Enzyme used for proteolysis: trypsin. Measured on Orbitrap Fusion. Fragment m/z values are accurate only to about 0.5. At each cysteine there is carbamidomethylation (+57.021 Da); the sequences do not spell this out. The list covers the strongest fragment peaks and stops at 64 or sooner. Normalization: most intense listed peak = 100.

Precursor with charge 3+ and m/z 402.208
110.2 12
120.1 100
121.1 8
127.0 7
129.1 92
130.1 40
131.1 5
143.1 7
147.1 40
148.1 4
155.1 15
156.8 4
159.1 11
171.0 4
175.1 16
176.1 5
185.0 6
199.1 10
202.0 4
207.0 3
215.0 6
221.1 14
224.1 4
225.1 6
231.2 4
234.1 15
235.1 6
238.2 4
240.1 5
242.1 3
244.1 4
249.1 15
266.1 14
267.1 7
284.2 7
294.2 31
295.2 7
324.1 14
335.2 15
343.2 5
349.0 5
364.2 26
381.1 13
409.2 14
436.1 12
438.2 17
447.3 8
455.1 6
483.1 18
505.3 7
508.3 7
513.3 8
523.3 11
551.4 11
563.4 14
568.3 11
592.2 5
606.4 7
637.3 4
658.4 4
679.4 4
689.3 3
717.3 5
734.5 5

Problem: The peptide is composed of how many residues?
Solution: 10 amino acid residues.

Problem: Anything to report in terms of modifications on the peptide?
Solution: No modifications to list.

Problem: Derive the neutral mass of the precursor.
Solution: 1203.602 Da [(m/z − 1.00728) × 3].

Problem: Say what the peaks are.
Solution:
147.1 → y1 +K
234.1 → y2 +S
335.2 → y3 +T
505.3 → y5 +GL
606.4 → y6 +T
734.5 → y7 +Q
129.1 → y1-H2O
436.1 → y8^2+ or b7^2+
110.2 → imm(H)
120.1 → imm(F)
159.1 → imm(W)

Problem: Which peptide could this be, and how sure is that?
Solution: FWHQTGLTSK - confident, 99%